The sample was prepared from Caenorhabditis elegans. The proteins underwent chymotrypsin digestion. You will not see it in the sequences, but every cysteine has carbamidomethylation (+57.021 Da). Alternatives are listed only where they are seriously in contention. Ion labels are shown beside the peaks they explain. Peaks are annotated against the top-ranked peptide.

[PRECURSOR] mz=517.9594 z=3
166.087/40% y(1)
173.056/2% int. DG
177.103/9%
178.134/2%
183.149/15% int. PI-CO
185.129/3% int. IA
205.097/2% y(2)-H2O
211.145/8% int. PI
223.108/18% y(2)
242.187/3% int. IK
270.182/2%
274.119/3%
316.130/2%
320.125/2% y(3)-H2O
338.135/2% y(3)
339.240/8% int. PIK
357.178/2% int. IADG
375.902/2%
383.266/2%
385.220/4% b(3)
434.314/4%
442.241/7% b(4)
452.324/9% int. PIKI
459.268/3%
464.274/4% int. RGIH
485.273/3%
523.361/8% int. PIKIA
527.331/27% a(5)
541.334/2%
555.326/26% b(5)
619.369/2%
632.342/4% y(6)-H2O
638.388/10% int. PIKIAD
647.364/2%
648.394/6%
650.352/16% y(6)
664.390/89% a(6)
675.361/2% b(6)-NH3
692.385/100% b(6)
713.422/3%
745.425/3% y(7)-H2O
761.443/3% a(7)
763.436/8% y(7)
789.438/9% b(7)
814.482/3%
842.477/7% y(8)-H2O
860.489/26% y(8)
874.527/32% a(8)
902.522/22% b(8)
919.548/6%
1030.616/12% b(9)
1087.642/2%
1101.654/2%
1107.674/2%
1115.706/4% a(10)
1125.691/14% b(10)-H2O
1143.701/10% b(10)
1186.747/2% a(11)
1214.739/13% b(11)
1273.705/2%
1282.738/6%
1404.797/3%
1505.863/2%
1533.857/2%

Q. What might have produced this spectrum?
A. IDRGIHPIKIADGF
Assignment confidence: 0.99

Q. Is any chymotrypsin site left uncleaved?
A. No missed sites.